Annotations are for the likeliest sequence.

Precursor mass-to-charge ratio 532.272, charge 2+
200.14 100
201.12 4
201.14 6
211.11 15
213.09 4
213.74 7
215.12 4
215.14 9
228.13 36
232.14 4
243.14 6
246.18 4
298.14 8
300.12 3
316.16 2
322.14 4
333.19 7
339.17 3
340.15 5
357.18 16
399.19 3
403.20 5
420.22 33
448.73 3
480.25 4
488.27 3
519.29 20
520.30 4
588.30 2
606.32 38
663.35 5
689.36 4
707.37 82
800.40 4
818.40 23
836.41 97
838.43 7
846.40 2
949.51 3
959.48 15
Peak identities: 232.14 y2, 333.19 y3, 420.22 y4, 519.29 y5, 606.32 y6, 707.37 y7, 836.41 y8, 949.51 y9, 228.13 b2, 357.18 b3, 316.16 y3-NH3, 403.20 y4-NH3, 689.36 y7-H2O, 818.40 y8-H2O, 211.11 b2-NH3, 339.17 b3-H2O, 340.15 b3-NH3, 200.14 a2
Candidate sequences:
- NLETSVSTGR	high, 99%
Mods: none | Formula: C42H74N14O18 | Calculated mass: 1062.5306 Da | Cleavages seen: 8 of 9 | Protein: Peroxisomal membrane protein 11A (Pex11a, O70597) | Residues: 47-56 | Order not shown by the fragments: G9-R10

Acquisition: The sample is from Rattus norvegicus. Proteolysis: trypsin. Instrument = Q Exactive HF-X.